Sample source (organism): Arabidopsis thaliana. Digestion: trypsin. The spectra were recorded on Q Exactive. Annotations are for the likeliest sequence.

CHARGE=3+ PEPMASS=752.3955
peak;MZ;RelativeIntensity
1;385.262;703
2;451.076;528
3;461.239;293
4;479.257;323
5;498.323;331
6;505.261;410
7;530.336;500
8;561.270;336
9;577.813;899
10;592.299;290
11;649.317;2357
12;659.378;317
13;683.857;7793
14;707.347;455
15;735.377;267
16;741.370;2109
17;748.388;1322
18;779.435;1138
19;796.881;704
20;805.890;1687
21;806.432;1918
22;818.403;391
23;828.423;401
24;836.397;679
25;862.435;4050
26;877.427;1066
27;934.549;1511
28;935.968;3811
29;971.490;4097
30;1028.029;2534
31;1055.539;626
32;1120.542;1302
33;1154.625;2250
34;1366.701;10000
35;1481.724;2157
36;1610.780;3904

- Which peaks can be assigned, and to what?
  530.336 (y4), 659.378 (y5 +E), 806.432 (y6 +F), 934.549 (y7 +K), 1154.625 (y9 +GY), 577.813 (y9^2), 1366.701 (y11 +PD), 683.857 (y11^2), 1481.724 (y12 +D), 741.370 (y12^2), 1610.780 (y13 +E), 805.890 (y13^2), 862.435 (y14^2 +I), 935.968 (y15^2 +F), 971.490 (y16^2 +A), 1028.029 (y17^2 +I), 796.881 (y13-H2O^2), 461.239 (AFIE internal), 561.270 (PDGYK internal)

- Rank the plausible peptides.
  1) TVIAFIEDPDGYKFELLER, probability 99%
Likely also present: LTYTLDEIEGPFEVGSDGSVK (3+), giving 505.261 (y5), 592.299 (y6), 649.317 (y7), 748.388 (y8), 877.427 (y9)